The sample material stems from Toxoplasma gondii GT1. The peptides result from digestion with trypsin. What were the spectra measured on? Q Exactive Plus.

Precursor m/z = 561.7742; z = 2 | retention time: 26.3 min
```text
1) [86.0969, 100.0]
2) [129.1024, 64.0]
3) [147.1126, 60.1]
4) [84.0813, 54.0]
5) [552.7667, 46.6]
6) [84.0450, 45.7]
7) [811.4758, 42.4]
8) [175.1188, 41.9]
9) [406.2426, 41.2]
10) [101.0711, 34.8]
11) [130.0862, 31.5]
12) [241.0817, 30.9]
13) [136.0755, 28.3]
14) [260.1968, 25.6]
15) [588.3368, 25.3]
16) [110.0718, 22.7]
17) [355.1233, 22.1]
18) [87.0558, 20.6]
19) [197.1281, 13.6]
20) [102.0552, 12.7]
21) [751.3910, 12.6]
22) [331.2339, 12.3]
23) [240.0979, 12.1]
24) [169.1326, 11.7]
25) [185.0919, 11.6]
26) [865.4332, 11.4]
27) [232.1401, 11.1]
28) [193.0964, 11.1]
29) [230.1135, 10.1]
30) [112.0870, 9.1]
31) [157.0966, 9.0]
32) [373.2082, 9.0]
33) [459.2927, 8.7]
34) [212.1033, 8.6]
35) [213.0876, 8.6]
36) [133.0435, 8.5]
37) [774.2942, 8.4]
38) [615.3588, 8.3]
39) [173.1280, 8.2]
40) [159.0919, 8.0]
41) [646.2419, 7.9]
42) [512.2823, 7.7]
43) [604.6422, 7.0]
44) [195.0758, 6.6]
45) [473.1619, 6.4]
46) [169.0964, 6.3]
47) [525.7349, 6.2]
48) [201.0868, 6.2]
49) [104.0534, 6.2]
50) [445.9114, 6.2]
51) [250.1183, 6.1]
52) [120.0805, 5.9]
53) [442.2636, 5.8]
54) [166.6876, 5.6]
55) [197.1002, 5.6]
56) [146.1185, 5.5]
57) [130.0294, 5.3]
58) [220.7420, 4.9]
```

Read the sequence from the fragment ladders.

Precursor: m/z 561.7742; charge: 2+; neutral mass: 1121.534 Da.

y series read C-terminus first; origin at water plus a proton (19.018):
y1 147.1126: +128.0948 = K
y2 260.1968: +113.0842 = L/I
y3 331.2339: +71.0371 = A
y4 459.2927: +128.0588 = Q
y5 588.3368: +129.0441 = E
y6 751.3910: +163.0542 = Y
y7 865.4332: +114.0422 = N
Beyond the last y ion, up to the whole peptide (MH+): 257.11 = a gap that could be A + W, or E + Q

Reading, N- to C-terminus: {257.11}NYEQALK (unresolved stretches are given as masses). Read L as L or I.

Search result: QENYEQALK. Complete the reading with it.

- QE: calculated 257.101, observed 257.11
Whole peptide: calculated 1121.535 Da, measured 1121.534.

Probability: 99%
Explained peaks:
- 147.1126: y1
- 260.1968: y2
- 331.2339: y3
- 459.2927: y4
- 588.3368: y5
- 751.3910: y6
- 865.4332: y7
- 129.1024: y1-H2O
- 130.0862: y1-NH3
- 442.2636: y4-NH3
- 240.0979: b2-H2O
- 241.0817: b2-NH3
- 355.1233: b3-NH3
- 646.2419: b5-H2O
- 101.0711: a1
- 230.1135: a2
- 552.7667: precursor-H2O(2+)
- 84.0450: Imm-E-H2O
- 84.0813: Imm-K-NH3
- 86.0969: Imm-L/I
- 87.0558: Imm-N
- 102.0552: Imm-E
- 136.0755: Imm-Y